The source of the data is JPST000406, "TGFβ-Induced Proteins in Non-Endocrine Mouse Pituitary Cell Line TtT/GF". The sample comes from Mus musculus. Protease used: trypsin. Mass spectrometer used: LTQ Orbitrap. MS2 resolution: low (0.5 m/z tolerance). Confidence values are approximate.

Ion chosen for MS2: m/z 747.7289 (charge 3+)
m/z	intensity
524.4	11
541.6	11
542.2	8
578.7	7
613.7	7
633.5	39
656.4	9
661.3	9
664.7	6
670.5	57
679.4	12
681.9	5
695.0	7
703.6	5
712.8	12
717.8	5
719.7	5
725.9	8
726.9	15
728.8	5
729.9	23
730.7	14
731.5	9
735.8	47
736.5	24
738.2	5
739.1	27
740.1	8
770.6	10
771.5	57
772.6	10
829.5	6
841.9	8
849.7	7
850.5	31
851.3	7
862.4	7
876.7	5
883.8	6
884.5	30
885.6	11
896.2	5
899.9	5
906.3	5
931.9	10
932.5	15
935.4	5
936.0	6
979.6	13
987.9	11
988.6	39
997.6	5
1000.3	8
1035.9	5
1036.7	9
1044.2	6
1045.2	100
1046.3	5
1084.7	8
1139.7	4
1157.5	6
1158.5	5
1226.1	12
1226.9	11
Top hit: ELEAVC(cam)QDVLSLLDNYLIK(+6) [99%]
Error: -2.5 ppm | Bond coverage: 10 of 18 | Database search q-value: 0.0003 | Protein: 14-3-3 protein gamma (Ywhag, P61982) | Protein positions: 92-110 | Residues whose order the peaks leave open: E1-L2, E3-C6, Q7-L10, N15-Y16
Peak annotations: 524.4 y4-H2O or b5-H2O; 542.2 b5 or y4; 656.4 y5; 670.5 b12-H2O++; 679.4 b12++; 726.9 b13-H2O++; 735.8 b13++; 770.6 y13++; 771.5 y6; 772.6 y6 isotope; 850.5 y14++ or b15++; 884.5 y7; 885.6 y7 isotope; 931.9 b16++; 979.6 y8-H2O or b17-H2O++; 988.6 b17++; 997.6 y8; 1000.3 y17++; 1045.2 b18++; 1084.7 y9; 1157.5 b10; 1158.5 b10 isotope